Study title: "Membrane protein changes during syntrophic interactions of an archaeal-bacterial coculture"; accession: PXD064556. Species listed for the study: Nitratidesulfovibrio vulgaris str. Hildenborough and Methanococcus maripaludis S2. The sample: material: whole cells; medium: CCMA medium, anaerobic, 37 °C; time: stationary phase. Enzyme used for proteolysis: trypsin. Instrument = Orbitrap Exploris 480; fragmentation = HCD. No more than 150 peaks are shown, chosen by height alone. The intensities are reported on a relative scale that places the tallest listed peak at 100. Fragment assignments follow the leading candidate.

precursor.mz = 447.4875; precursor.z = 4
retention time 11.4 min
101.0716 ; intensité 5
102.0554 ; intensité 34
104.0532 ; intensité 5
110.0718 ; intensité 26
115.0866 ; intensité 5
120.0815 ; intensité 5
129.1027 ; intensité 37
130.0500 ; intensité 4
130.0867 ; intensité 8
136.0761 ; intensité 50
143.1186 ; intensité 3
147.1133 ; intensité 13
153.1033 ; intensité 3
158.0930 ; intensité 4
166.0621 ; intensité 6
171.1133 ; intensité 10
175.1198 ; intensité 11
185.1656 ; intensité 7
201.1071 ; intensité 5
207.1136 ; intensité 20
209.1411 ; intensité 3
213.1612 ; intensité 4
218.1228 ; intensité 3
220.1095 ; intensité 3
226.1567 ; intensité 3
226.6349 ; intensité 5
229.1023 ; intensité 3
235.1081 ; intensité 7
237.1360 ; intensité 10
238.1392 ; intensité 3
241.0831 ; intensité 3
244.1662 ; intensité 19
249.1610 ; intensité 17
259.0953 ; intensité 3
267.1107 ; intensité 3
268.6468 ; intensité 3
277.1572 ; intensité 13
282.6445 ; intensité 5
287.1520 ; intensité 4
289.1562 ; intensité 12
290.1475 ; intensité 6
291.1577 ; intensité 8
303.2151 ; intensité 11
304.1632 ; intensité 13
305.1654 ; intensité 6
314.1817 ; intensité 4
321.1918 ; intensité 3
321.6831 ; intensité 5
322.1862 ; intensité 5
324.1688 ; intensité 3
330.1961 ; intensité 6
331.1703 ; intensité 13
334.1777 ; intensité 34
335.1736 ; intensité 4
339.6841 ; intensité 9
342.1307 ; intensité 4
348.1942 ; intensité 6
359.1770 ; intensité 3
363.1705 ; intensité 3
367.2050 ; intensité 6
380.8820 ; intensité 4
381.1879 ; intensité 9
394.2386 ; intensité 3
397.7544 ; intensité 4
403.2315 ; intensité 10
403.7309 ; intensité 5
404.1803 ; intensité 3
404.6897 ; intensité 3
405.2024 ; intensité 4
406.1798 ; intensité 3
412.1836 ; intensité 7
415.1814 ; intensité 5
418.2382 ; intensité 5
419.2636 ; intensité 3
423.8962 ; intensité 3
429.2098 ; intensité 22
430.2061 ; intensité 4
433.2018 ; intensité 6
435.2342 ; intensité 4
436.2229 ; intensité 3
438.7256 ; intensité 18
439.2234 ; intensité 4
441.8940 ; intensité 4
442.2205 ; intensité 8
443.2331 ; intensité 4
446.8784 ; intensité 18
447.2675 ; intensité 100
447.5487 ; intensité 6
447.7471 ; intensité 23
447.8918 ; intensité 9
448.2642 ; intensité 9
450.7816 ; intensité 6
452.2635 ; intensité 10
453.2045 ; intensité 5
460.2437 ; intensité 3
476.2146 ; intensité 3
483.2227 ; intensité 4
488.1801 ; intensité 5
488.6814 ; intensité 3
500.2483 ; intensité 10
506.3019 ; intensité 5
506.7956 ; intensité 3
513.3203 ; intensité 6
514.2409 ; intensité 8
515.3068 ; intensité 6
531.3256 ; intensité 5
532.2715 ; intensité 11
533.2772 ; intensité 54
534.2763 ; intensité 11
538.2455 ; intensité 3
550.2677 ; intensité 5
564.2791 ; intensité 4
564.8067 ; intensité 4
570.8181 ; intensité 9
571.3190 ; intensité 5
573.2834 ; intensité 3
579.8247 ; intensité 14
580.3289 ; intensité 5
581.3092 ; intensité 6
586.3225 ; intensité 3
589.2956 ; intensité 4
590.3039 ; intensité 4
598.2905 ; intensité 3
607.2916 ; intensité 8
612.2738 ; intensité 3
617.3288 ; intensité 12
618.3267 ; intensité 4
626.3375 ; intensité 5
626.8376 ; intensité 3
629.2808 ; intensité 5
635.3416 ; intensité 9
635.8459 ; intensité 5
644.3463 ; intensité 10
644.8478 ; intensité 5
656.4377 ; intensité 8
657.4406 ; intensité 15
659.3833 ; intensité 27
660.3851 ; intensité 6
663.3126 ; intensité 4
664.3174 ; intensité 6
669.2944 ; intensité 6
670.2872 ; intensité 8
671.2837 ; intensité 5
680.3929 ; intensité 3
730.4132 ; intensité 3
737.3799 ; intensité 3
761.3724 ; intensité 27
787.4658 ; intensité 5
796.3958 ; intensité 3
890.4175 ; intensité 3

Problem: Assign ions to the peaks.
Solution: 147.1133 = y(1); 244.1662 = y(2); 460.2437 = y(4); 659.3833 = y(6); 330.1961 = y(6)^2; 787.4658 = y(7); 394.2386 = y(7)^2; 450.7816 = y(8)^2; 515.3068 = y(9)^2; 579.8247 = y(10)^2; 644.3463 = y(11)^2; 737.3799 = y(13)^2; 314.1817 = b(3); 429.2098 = b(4); 500.2483 = b(5); 629.2808 = b(6); 443.2331 = b(12)^3; 129.1027 = y(1)-H2O; 130.0867 = y(1)-NH3; 226.1567 = y(2)-H2O; 321.1918 = y(6)-H2O^2; 321.6831 = y(6)-NH3^2; 506.3019 = y(9)-H2O^2; 506.7956 = y(9)-NH3^2; 570.8181 = y(10)-H2O^2; 635.3416 = y(11)-H2O^2; 412.1836 = b(4)-NH3; 483.2227 = b(5)-NH3; 612.2738 = b(6)-NH3; 101.0716 = Q immonium; 102.0554 = E immonium; 571.3190 = y(10)-H2O^2 iso1; 580.3289 = y(10)^2 iso1; 635.8459 = y(11)-H2O^2 iso1; 644.8478 = y(11)^2 iso1; 660.3851 = y(6) iso1

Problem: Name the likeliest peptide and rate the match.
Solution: KGQDAEEELKKASEPK
Assignment confidence: firm

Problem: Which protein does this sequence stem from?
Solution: Small ribosomal subunit protein uS2 (rpsB, Q72DQ5, Nitratidesulfovibrio vulgaris), residues 232 to 247.

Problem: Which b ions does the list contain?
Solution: b3, b4, b5, b6 and b12.

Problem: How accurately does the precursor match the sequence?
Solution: By calculation the m/z is 447.4850, which means an error of +5.6 ppm.